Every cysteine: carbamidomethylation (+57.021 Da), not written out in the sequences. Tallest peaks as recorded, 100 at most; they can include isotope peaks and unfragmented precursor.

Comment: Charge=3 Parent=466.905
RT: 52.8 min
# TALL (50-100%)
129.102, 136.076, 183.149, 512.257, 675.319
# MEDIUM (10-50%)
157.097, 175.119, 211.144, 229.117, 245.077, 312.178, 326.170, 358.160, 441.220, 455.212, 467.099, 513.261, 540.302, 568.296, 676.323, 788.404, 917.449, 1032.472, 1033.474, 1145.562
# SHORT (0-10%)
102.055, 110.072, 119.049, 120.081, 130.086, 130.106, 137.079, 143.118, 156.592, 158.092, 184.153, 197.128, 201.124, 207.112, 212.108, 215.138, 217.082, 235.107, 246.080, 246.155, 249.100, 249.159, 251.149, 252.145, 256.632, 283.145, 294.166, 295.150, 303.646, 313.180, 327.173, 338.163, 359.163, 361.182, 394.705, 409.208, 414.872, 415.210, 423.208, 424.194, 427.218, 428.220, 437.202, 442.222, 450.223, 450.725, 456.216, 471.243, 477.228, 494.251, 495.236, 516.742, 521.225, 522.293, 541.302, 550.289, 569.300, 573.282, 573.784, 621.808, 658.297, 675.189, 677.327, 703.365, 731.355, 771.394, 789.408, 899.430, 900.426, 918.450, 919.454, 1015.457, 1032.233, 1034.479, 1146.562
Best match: GVPLDELYAEHR
Estimated probability: 99%
Mods: none
Chemical formula: C62H95N17O20
Calculated monoisotopic mass: 1397.6939 Da
Taxon: Streptococcus mutans
Precursor neutral mass: 1397.693 Da
Order not fixed by the main ion series: G1-V2
Annotated peaks:
102.055,Imm-E
110.072,Imm-H
129.102,a2
130.106,a2+i
136.076,Imm-Y
137.079,Imm-Y+i
156.592,y2^2
157.097,b2
158.092,y1-NH3
175.119,y1
183.149,int PL-CO
184.153,int PL-CO+i
197.128,int VP
201.124,int LD-CO
207.112,int YA-CO
211.144,int PL
212.108,y3-H2O^2
217.082,int DE-CO
229.117,int LD
235.107,int YA
245.077,int DE
246.080,int DE+i
256.632,y4^2
294.166,y2-H2O
295.150,y2-NH3
312.178,y2
313.180,y2+i
326.170,int PLD
327.173,int PLD+i
338.163,y5^2
358.160,int LDE
359.163,int LDE+i
394.705,y6^2
414.872,y10^3
415.210,y10^3+i
423.208,y3-H2O
424.194,y3-NH3
441.220,y3
442.222,y3+i
450.223,y7-H2O^2
450.725,y7-H2O^2+i
455.212,int PLDE
456.216,int PLDE+i
471.243,int LDEL
494.251,y4-H2O
512.257,y4
513.261,y4+i
516.742,y8^2
521.225,int DELY
568.296,int PLDEL
569.300,int PLDEL+i
573.282,y9^2
573.784,y9^2+i
621.808,y10^2
658.297,y5-NH3
675.319,y5
676.323,y5+i
677.327,y5+2i
731.355,int PLDELY
788.404,y6
789.408,y6+i
899.430,y7-H2O
900.426,y7-H2O+i
917.449,y7
918.450,y7+i
919.454,y7+2i
1032.472,y8
1033.474,y8+i
1034.479,y8+2i
1145.562,y9
1146.562,y9+i

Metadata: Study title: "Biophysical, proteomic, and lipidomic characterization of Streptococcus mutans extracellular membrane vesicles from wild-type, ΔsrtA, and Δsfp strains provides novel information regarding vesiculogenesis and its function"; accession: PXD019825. The sample analysed here came from Streptococcus mutans serotype C. Sample details: material: cytoplasmic membrane; medium: Terleckyj defined medium; genotype: sfp deletion. The peptides result from digestion with trypsin. Source instrument: Q Exactive HF.